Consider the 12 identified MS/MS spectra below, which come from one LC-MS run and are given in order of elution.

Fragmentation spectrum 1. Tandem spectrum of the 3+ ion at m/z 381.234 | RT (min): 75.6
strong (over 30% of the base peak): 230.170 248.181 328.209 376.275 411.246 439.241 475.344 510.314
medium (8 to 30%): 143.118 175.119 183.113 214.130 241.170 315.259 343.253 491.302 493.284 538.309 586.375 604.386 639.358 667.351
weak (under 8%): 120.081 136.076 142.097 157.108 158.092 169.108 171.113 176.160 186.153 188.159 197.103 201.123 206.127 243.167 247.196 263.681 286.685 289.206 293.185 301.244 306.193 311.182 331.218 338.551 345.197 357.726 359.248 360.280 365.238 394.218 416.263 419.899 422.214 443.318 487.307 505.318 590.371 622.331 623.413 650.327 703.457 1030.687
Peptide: RGPQVEVK[TMT6plex], probability 0.99
Assigned peaks:
- b2-NH3, 197.103
- b2, 214.130
- intact tag, 230.170
- b3, 311.182
- y1-NH3, 359.248
- y1, 376.275
- a4, 411.246
- y5++, 416.263
- b4-NH3, 422.214
- b4, 439.241
- y2, 475.344
- a5, 510.314
- b5, 538.309
- y3-H2O, 586.375
- y3, 604.386
- a6, 639.358
- b6-NH3, 650.327
- b6, 667.351
- y4, 703.457

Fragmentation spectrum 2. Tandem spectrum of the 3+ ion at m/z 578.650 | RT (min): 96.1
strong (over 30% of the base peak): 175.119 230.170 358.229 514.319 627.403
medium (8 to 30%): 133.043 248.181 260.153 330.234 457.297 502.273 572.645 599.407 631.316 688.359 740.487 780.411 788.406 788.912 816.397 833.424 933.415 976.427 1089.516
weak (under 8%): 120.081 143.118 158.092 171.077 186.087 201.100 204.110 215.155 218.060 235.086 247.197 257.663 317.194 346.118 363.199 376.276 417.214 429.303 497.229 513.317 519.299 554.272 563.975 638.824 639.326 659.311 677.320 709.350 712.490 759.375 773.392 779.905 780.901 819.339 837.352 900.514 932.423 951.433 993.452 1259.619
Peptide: [TMT6plex]-QVGIIC[Carbamidomethyl]GQESTRR selected as M+1, probability 0.99
Assigned peaks:
- immonium C(cam), 133.043
- y1-NH3, 158.092
- y1, 175.119
- GQ internal, 186.087
- C[Carbamidomethyl]G internal, 218.060
- intact tag, 230.170
- y4++, 260.153
- a1, 330.234
- C[Carbamidomethyl]GQ internal, 346.118
- b1, 358.229
- y7++, 417.214
- a2, 429.303
- b2, 457.297
- y8++, 497.229
- y4-NH3, 502.273
- b3, 514.319
- y4, 519.299
- precursor-NH3+++, 572.645
- a4, 599.407
- b4, 627.403
- y5-NH3, 631.316
- y11++, 638.824
- y11++ isotope, 639.326
- y12++, 688.359
- a5, 712.490
- b5, 740.487
- y6-NH3, 759.375
- y7-NH3, 816.397
- y7, 833.424
- b6, 900.514
- y8-NH3, 976.427
- y8, 993.452
- y9-NH3, 1089.516
- y11-NH3, 1259.619

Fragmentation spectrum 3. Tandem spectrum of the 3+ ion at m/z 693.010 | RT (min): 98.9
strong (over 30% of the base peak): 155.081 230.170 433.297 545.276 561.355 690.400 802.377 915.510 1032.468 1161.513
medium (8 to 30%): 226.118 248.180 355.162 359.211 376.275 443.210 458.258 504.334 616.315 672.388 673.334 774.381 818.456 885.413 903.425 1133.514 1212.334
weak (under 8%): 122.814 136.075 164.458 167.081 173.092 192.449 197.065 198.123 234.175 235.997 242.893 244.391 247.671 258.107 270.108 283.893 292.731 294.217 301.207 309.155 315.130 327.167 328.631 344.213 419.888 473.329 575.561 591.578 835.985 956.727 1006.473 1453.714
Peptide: [TMT6plex]-EADAGETEEPGAEGAGK[TMT6plex] selected as M+1, probability 0.99
Assigned peaks:
- PG internal, 155.081
- PGA internal, 226.118
- intact tag, 230.170
- ADA internal, 258.107
- ADAG internal, 315.130
- EPGA internal, 355.162
- b1, 359.211
- y1, 376.275
- y2, 433.297
- y8++, 458.258
- y3, 504.334
- b3, 545.276
- y4, 561.355
- b4, 616.315
- y5-H2O, 672.388
- b5, 673.334
- y5, 690.400
- a6, 774.381
- b6, 802.377
- y7, 818.456
- b7-H2O, 885.413
- b7, 903.425
- y8, 915.510
- b8, 1032.468
- a9, 1133.514
- b9, 1161.513

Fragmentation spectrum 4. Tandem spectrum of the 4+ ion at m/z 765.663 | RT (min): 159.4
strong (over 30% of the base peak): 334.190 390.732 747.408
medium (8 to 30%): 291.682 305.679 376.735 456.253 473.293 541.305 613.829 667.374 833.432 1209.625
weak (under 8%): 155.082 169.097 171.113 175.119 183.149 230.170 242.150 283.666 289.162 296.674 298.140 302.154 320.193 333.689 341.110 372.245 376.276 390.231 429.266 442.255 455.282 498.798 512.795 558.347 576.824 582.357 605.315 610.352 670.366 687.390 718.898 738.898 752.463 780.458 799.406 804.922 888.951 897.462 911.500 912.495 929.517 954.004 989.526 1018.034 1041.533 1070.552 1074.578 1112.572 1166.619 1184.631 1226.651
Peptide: [TMT6plex]-AATHGLMLGALQGDGPLPAELEELRNR selected as M+1, probability 0.99
Assigned peaks:
- GP internal, 155.082
- PA internal, 169.097
- GL internal, 171.113
- y1, 175.119
- intact tag, 230.170
- LQ internal, 242.150
- y2, 289.162
- b4-H2O++, 296.674
- PAE internal, 298.140
- GLM internal, 302.154
- b4++, 305.679
- b5++, 334.190
- b2, 372.245
- b6++, 390.732
- b3-H2O, 455.282
- b7++, 456.253
- b3, 473.293
- b8++, 512.795
- b9++, 541.305
- y4, 558.347
- b10++, 576.824
- a4, 582.357
- y10-NH3++, 605.315
- b4, 610.352
- y10++, 613.829
- b5, 667.374
- y11++, 670.366
- y5, 687.390
- y12++, 718.898
- y13-NH3++, 738.898
- y13++, 747.408
- a6, 752.463
- b6, 780.458
- y6-NH3, 799.406
- y14++, 804.922
- y15++, 833.432
- y16-NH3++, 888.951
- y16++, 897.462
- b7, 911.500
- y7-NH3, 912.495
- y7, 929.517
- y17++, 954.004
- y18++, 989.526
- y19++, 1018.034
- y8-NH3, 1041.533
- y20++, 1074.578
- y9-NH3, 1112.572
- y10-NH3, 1209.625
- y10, 1226.651

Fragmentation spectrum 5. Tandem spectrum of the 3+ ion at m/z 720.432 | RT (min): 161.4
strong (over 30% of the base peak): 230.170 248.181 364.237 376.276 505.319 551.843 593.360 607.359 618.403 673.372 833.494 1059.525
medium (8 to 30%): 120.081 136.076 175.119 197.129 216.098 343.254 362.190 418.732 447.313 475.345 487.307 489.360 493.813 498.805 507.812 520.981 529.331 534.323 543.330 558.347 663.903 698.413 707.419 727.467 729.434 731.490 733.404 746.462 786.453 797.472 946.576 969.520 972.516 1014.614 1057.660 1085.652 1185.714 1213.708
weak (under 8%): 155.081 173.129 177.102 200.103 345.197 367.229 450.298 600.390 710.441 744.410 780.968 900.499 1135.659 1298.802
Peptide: [TMT6plex]-IRIDSLSAQLSQLQ[Deamidated]K[TMT6plex], probability 0.99
Assigned peaks:
- AQ internal, 200.103
- SQ internal, 216.098
- intact tag, 230.170
- b1, 343.254
- b4++, 364.237
- y1, 376.276
- y2-H2O, 487.307
- b7-H2O++, 498.805
- y2, 505.319
- b7++, 507.812
- b8-H2O++, 534.323
- b8++, 543.330
- y3-H2O, 600.390
- b9++, 607.359
- y3, 618.403
- b10++, 663.903
- b11-H2O++, 698.413
- b11++, 707.419
- b4-NH3, 710.441
- b4, 727.467
- y4-NH3, 729.434
- y4, 746.462
- b5-NH3, 797.472
- y5, 833.494
- y6, 946.576
- b7, 1014.614
- a8, 1057.660
- b8, 1085.652
- a9, 1185.714
- b9, 1213.708

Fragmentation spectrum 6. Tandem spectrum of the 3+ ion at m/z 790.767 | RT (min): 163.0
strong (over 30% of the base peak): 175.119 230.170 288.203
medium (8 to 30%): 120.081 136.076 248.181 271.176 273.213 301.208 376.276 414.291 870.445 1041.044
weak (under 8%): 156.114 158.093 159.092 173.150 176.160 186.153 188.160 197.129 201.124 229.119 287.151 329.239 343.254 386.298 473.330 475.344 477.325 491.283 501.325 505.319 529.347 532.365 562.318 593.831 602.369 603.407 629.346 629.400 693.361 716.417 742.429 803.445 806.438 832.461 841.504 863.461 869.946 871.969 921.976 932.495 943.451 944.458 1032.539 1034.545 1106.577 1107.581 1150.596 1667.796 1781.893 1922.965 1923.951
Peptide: [TMT6plex]-AISTNSELSTFRSDILDLR selected as M+3, probability 0.99
Assigned peaks:
- immonium F, 120.081
- y1-NH3, 158.093
- y1, 175.119
- IS internal, 201.124
- DI internal, 229.119
- intact tag, 230.170
- y2-NH3, 271.176
- a1, 273.213
- y2, 288.203
- b1, 301.208
- a2, 386.298
- b2, 414.291
- a3, 473.330
- b3, 501.325
- b4, 602.369
- y5, 629.400
- b5, 716.417
- b6, 803.445
- b14++, 869.946
- b14++ isotope, 870.445
- b7, 932.495

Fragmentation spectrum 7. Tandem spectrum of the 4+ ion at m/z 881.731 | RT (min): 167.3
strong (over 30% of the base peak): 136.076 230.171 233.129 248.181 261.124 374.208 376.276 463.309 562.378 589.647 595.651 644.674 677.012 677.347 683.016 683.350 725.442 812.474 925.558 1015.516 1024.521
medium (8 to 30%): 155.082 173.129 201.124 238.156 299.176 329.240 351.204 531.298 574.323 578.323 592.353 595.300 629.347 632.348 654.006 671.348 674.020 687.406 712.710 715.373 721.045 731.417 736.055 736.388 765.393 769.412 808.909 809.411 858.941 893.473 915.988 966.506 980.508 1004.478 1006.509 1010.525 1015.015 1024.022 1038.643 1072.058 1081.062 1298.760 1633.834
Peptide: [TMT6plex]-VNGELRQEGETSSM[Oxidation]IFSIPYIISYVSK[TMT6plex] selected as M+2, probability 0.90
Assigned peaks:
- immonium Y, 136.076
- intact tag, 230.171
- b1, 329.240
- IPY internal, 374.208
- y1, 376.276
- y2, 463.309
- y3, 562.378
- PYIIS internal, 574.323
- b8++, 578.323
- y8-H2O++, 592.353
- b4, 629.347
- b10++, 671.348
- y4, 725.442
- b12++, 765.393
- b13++, 808.909
- b13++ isotope, 809.411
- y5, 812.474
- y6, 925.558
- y7, 1038.643
- y9, 1298.760

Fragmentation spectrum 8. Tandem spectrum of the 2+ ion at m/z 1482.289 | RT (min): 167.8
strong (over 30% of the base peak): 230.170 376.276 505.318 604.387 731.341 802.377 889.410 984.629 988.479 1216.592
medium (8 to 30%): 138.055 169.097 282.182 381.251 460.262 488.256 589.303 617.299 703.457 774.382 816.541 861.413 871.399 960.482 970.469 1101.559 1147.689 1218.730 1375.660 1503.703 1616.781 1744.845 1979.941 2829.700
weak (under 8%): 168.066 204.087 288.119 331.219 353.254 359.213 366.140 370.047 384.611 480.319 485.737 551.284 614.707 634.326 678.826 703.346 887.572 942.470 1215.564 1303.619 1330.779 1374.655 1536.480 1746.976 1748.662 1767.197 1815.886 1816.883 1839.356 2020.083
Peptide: [TMT6plex]-EEENASVIDSAELQAYPALVVEK[TMT6plex] selected as M+1, probability 0.99
Assigned peaks:
- PA internal, 169.097
- intact tag, 230.170
- PAL internal, 282.182
- SAE internal, 288.119
- a1, 331.219
- b1, 359.213
- y1, 376.276
- PALV internal, 381.251
- a2, 460.262
- PALVV internal, 480.319
- b2, 488.256
- y2, 505.318
- a3, 589.303
- y3, 604.387
- b3, 617.299
- a4, 703.346
- y4, 703.457
- b4, 731.341
- a5, 774.382
- b5, 802.377
- y5, 816.541
- a6, 861.413
- b6-H2O, 871.399
- y6, 887.572
- b6, 889.410
- a7, 960.482
- b7-H2O, 970.469
- y7, 984.629
- b7, 988.479
- b8, 1101.559
- y8, 1147.689
- b9, 1216.592
- y9, 1218.730
- b10, 1303.619
- b11, 1374.655
- b11 isotope, 1375.660
- b12, 1503.703
- b13, 1616.781
- b14, 1744.845
- y14, 1746.976
- b15, 1815.886
- b15 isotope, 1816.883

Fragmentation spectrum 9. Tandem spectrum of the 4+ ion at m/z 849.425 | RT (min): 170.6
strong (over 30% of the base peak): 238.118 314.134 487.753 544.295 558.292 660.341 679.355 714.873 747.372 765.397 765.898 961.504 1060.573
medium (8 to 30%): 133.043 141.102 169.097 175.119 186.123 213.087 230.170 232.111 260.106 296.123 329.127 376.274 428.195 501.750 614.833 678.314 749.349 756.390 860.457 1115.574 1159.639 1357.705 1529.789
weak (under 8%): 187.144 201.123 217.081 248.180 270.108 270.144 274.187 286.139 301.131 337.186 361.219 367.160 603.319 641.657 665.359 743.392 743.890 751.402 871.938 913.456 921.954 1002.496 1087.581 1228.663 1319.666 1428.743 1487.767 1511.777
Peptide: [TMT6plex]-MGMEAVM[Oxidation]ALLEATPDTPAC[Carbamidomethyl]VVTLSGNQSVR selected as M+1, probability 0.85
Assigned peaks:
- immonium C(cam), 133.043
- y1, 175.119
- intact tag, 230.170
- ATP internal, 270.144
- y2, 274.187
- TPD-H2O internal, 296.123
- TPD internal, 314.134
- PAC[Carbamidomethyl] internal, 329.127
- y3, 361.219
- PAC[Carbamidomethyl]V internal, 428.195
- y5, 603.319
- y6, 660.341
- b4, 678.314
- y7, 747.372
- b5, 749.349
- y8, 860.457
- y9, 961.504
- b8-CH4SO, 1002.496
- y10, 1060.573
- b9-CH4SO, 1115.574
- y11, 1159.639
- b10-CH4SO, 1228.663
- y12, 1319.666
- b11-CH4SO, 1357.705
- b12-CH4SO, 1428.743
- y14, 1487.767
- b13-CH4SO, 1529.789

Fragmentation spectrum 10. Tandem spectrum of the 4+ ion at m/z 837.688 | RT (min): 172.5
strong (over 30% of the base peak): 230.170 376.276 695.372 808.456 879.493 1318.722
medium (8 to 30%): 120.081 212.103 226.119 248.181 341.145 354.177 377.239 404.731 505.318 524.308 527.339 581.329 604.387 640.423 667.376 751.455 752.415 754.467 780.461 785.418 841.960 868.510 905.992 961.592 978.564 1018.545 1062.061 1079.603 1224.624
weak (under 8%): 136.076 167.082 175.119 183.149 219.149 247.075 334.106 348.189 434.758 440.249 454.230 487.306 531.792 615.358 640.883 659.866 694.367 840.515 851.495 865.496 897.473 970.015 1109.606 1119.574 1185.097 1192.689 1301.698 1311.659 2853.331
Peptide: [TMT6plex]-FFGNLAVMDSPQQIC[Carbamidomethyl]ERYPIFVEK[TMT6plex] selected as M+1, probability 0.99
Assigned peaks:
- immonium F, 120.081
- immonium Y, 136.076
- PQ internal, 226.119
- intact tag, 230.170
- MD internal, 247.075
- MDS internal, 334.106
- PQQ internal, 354.177
- y1, 376.276
- b1, 377.239
- y2-H2O, 487.306
- y2, 505.318
- b2, 524.308
- b3, 581.329
- y3, 604.387
- y8++, 640.883
- a4, 667.376
- b4, 695.372
- y4, 751.455
- a5, 780.461
- y10++, 785.418
- b5, 808.456
- y11++, 841.960
- a6, 851.495
- b6, 879.493
- y12-NH3++, 897.473
- y12++, 905.992
- y6, 961.592
- y13++, 970.015
- b7, 978.564
- y14++, 1018.545
- y15++, 1062.061
- b8, 1109.606
- y16++, 1119.574
- y17++, 1185.097
- b9, 1224.624
- b10, 1311.659

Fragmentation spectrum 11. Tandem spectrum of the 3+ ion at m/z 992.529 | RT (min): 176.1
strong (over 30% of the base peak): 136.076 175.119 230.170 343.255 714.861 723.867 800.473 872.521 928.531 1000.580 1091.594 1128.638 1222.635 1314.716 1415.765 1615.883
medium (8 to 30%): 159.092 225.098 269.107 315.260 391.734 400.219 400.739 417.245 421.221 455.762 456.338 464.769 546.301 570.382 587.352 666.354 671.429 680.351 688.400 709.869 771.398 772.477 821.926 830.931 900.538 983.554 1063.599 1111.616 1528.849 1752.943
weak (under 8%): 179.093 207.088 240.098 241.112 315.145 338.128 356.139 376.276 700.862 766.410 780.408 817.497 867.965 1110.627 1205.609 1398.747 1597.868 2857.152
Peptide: [TMT6plex]-IINTEQYMHSLTWQQALTGLLER selected as M+1, probability 0.99
Assigned peaks:
- immonium Y, 136.076
- immonium W, 159.092
- y1, 175.119
- HS-H2O internal, 207.088
- HS internal, 225.098
- intact tag, 230.170
- MH-CO internal, 241.112
- MH internal, 269.107
- WQ internal, 315.145
- a1, 315.260
- MHS-H2O internal, 338.128
- b1, 343.255
- MHS internal, 356.139
- y3-NH3, 400.219
- y3, 417.245
- b2, 456.338
- b3, 570.382
- y5, 587.352
- b4, 671.429
- b9++, 680.351
- y6, 688.400
- b10-H2O++, 714.861
- b10++, 723.867
- b11-H2O++, 771.398
- a5, 772.477
- b11++, 780.408
- b5, 800.473
- b12-H2O++, 821.926
- b12++, 830.931
- y15-H2O++, 867.965
- y8, 872.521
- a6, 900.538
- b6, 928.531
- y9-NH3, 983.554
- y9, 1000.580
- a7, 1063.599
- b7, 1091.594
- y10-H2O, 1110.627
- y10-NH3, 1111.616
- y10, 1128.638
- b8-NH3, 1205.609
- b8, 1222.635
- y11, 1314.716
- y12-NH3, 1398.747
- y12, 1415.765
- y13, 1528.849
- y14-H2O, 1597.868
- y14, 1615.883
- y15, 1752.943

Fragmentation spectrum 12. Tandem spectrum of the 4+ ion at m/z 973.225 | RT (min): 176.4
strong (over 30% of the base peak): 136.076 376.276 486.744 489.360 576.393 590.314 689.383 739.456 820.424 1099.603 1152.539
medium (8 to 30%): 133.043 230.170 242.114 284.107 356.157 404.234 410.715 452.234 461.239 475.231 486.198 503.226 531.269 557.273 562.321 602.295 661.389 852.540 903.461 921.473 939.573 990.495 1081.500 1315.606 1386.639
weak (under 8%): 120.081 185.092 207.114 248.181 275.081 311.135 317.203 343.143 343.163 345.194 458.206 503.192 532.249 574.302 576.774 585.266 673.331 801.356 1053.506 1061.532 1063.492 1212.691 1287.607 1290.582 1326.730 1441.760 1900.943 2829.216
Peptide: [TMT6plex]-SSWVMTC[Carbamidomethyl]AYAPSGNFVAC[Carbamidomethyl]GGLDNIC[Carbamidomethyl]SIYSLK[TMT6plex] selected as M+3, probability 0.95
Assigned peaks:
- immonium F, 120.081
- immonium C(cam), 133.043
- immonium Y, 136.076
- PS internal, 185.092
- intact tag, 230.170
- PSG internal, 242.114
- C[Carbamidomethyl]GG internal, 275.081
- b1, 317.203
- LDN internal, 343.163
- PSGN internal, 356.157
- y1, 376.276
- b2, 404.234
- y2, 489.360
- DNIC[Carbamidomethyl] internal, 503.192
- PSGNF internal, 503.226
- a3, 562.321
- y3, 576.393
- b3, 590.314
- PSGNFV internal, 602.295
- a4, 661.389
- b4, 689.383
- y4, 739.456
- b5, 820.424
- y5, 852.540
- b6-H2O, 903.461
- b6, 921.473
- y6, 939.573
- a7, 1053.506
- b7-H2O, 1063.492
- b7, 1081.500
- y7, 1099.603
- b8, 1152.539
- y8, 1212.691
- a9, 1287.607
- b9, 1315.606
- y9, 1326.730
- b10, 1386.639
- y10, 1441.760

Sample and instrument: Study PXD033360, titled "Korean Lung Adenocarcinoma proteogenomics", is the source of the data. Biological source: Homo sapiens. Recorded for this sample: material: lung tissue; clinical group: never-smoker lung adenocarcinoma without EGFR or ALK alteration; extract: tryptic peptides, high-pH reversed-phase fraction, global proteome; fraction: 19. Cleaved with trypsin. MS instrument: Q Exactive | fragmentation: HCD.